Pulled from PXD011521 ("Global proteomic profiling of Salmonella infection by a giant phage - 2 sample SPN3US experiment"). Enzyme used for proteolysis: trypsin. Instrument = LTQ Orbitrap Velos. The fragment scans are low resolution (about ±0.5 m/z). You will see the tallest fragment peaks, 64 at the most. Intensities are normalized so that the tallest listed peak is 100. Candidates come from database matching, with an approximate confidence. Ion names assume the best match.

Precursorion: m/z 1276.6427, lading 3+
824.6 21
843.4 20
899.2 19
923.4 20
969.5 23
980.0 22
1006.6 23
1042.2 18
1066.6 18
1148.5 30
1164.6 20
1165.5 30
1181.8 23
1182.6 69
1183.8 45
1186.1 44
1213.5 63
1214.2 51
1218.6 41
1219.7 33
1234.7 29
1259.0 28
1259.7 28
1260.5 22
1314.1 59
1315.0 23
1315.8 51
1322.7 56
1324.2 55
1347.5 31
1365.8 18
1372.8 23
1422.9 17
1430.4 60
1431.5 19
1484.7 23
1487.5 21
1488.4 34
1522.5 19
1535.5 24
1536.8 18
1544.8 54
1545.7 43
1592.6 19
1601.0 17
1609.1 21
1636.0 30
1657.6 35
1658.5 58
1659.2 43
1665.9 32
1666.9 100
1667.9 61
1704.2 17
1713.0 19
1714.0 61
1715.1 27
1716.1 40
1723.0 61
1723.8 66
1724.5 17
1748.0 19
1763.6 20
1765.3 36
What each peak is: no ion series assigned
Plausible peptides: unassigned
Measured neutral mass: 3826.906 Da